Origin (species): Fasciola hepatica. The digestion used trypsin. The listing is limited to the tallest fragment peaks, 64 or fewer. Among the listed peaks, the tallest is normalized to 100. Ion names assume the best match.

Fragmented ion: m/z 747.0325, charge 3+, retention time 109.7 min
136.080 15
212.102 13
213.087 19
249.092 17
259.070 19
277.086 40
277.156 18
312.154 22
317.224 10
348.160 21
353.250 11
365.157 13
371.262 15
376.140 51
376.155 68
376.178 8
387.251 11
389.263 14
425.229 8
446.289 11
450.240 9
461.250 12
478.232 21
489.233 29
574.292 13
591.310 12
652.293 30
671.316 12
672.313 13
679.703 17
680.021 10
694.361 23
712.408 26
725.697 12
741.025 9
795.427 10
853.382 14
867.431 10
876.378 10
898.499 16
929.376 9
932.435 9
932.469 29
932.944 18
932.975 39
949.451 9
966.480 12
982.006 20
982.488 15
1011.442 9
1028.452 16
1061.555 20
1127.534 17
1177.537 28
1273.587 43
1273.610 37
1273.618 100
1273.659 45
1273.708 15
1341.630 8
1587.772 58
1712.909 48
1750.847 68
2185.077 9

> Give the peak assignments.
b2-CH4SO: 213.087
a2: 249.092
b2-H2O: 259.070
b2: 277.086
int. LY: 277.156
b3-CH4SO: 312.154
a3: 348.160
b3: 376.155
y4: 446.289
int. LYSN: 478.232
b4: 489.233
b5: 652.293
y6: 712.408
precursor-CH4SO 3+: 725.697
precursor-H2O 3+: 741.025
b7: 853.382
y15 2+: 932.469
y15 2+ iso1: 932.975
b8-NH3: 949.451
y16 2+: 982.006
y8: 1061.555
y10: 1273.618
b11: 1341.630
y13: 1587.772
y14: 1750.847

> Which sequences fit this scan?
* M(+15.99)EVLYSNLPDYWHETVVK (prob. 99%)

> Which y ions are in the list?
y4, y6, y8, y10, y13, y14, y15 and y16.

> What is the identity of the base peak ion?
That peak, m/z 1273.618, is y10: the last 10 residues (PDYWHETVVK), charge 1+.

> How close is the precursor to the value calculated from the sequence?
The calculated m/z is 747.0295, so the error is +4.0 ppm.